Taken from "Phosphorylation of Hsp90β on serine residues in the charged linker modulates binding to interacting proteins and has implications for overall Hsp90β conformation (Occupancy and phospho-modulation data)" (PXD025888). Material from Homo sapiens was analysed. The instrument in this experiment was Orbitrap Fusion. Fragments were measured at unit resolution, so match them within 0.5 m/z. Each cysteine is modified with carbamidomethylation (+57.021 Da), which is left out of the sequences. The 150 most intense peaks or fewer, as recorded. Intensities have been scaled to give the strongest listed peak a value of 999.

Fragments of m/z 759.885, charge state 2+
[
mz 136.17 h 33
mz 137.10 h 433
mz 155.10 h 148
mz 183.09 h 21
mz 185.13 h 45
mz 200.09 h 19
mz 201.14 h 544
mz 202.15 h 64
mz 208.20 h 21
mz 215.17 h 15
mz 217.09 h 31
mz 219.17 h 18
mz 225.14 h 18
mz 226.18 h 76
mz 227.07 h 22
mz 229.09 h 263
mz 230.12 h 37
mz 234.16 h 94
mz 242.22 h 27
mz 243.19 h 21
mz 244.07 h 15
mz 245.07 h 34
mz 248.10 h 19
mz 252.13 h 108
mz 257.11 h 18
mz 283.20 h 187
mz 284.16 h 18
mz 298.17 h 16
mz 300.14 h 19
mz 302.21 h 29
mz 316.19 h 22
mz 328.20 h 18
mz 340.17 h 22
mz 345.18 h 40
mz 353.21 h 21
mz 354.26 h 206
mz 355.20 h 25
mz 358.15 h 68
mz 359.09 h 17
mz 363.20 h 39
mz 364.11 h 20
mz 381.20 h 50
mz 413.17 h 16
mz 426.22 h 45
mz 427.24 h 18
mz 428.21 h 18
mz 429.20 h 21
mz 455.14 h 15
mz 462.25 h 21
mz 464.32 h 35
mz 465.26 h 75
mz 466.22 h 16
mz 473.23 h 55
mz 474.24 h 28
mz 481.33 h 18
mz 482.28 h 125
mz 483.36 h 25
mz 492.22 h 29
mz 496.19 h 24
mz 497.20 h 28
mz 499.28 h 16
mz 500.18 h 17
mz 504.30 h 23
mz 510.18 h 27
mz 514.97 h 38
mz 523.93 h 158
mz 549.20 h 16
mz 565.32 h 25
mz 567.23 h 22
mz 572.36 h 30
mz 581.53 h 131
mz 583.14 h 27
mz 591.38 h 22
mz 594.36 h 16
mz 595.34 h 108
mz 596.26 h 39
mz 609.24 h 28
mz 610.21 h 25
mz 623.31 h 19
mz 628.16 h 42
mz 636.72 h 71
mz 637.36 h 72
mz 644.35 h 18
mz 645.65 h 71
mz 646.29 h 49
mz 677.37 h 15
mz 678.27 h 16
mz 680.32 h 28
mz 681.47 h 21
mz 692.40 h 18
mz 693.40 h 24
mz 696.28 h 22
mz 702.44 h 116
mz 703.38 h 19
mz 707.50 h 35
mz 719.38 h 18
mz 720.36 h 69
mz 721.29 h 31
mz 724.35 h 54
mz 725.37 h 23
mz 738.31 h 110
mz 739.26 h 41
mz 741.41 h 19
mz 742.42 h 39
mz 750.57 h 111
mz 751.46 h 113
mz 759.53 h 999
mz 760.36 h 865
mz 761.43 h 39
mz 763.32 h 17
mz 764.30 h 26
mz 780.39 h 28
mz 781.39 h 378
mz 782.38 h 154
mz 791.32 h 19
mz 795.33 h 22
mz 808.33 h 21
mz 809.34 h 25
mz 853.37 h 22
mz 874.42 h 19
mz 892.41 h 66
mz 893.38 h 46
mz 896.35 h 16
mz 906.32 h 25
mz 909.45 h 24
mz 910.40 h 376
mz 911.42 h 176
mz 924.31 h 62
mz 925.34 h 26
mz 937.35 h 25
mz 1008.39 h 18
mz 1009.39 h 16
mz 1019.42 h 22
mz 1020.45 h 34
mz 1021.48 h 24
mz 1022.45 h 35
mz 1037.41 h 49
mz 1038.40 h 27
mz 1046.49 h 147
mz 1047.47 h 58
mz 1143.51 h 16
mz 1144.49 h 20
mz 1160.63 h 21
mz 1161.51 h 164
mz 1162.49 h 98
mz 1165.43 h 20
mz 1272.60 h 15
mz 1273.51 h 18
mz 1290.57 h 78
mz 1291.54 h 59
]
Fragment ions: 155.10 is y1 +K[+8.0142], 226.18 is y2 +A, 283.20 is y3 +G, 354.26 is y4 +A, 482.28 is y5 +Q, 595.34 is y6 +I, 724.35 is y7 +E, 781.39 is y8 +G, 910.40 is y9 +E, 1046.49 is y10 +K[+8.0142], 523.93 is y10^2, 1161.51 is y11 +D, 581.53 is y11^2, 1290.57 is y12 +E, 646.29 is y12^2, 702.44 is y13^2 +L, 229.09 is b2 +DL, 358.15 is b3 +E, 473.23 is b4 +D, 609.24 is b5 +K[+8.0142], 738.31 is b6 +E, 795.33 is b7 +G, 924.31 is b8 +E, 1037.41 is b9 +I, 1165.43 is b10 +Q, 137.10 is y1-H2O, 465.26 is y5-NH3, 892.41 is y9-H2O, 1272.60 is y12-H2O, 340.17 is b3-H2O, 455.14 is b4-H2O, 720.36 is b6-H2O, 1019.42 is b9-H2O, 1020.45 is b9-NH3, 201.14 is a2, 355.20 is y4 13C, 359.09 is b3 13C, 466.22 is y5-NH3 13C, 483.36 is y5 13C, 596.26 is y6 13C, 725.37 is y7 13C, 739.26 is b6 13C, 782.38 is y8 13C, 911.42 is y9 13C, 925.34 is b8 13C, 1021.48 is b9-NH3 13C, 1038.40 is b9 13C, 1047.47 is y10 13C, 1162.49 is y11 13C, 1291.54 is y12 13C
Top hit: DLEDK[+8.0142]EGEIQAGAK[+8.0142]
Estimated confidence: high
Other contenders: none
Modifications: a heavy SILAC label on K5 and a heavy SILAC label on K14
Formula: C50[13C]12H103N13[15N]4O26
Explained intensity: 53%
Backbone bonds with an ion: 13 of 13
Organism: Homo sapiens
Order not fixed by the main ion series: none